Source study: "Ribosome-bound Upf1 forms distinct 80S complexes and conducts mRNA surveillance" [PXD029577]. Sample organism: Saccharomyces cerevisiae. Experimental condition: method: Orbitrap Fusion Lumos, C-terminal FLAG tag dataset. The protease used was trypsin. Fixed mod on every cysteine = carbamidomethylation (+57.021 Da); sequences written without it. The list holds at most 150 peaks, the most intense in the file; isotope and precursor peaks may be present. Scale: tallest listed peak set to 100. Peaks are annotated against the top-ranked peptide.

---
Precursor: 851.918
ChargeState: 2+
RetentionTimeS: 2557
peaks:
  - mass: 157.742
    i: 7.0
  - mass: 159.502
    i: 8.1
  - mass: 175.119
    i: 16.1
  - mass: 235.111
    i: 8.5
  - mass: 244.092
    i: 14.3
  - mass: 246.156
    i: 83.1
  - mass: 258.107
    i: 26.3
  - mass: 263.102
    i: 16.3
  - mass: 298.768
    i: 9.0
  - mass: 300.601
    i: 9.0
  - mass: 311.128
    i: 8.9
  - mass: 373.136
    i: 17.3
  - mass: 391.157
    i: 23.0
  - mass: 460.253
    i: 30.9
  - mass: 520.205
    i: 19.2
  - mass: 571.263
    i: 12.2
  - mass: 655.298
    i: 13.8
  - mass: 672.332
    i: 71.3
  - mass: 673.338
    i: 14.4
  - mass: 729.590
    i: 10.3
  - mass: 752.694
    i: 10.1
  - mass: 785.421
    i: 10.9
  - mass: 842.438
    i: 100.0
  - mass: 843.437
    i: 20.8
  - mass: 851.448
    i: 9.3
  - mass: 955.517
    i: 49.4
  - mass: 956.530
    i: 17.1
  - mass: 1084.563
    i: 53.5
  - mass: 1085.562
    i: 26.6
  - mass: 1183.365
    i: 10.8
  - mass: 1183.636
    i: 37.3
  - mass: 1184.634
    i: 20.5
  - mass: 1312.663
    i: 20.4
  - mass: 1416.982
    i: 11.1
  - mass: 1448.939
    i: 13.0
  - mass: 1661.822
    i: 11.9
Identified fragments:
175.12,y1+
246.16,y2+
460.25,y4+
672.33,y6+
785.42,y7+
842.44,y8+
955.52,y9+
1084.56,y10+
1183.64,y11+
1312.66,y12+
263.10,b2+
391.16,b3+
520.21,b4+
655.30,y6-NH3+
235.11,a2+
244.09,int. DQ
258.11,int. QE
373.14,int. DQE
673.34,y6+ isotope
843.44,y8+ isotope
1085.56,y10+ isotope
1184.63,y11+ isotope
Possible sequences:
1. FDQEVEIGIPDVDAR: almost certain
Molecular formula: C74H115N19O27
Theoretical neutral mass: 1701.8210 Da
Share of listed intensity explained: 82%
Cleavages seen: 11 of 14
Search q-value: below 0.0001
Neutral mass: 1701.821 Da
Order not fixed by the main ion series: F1-D2, P10-D11, V12-D13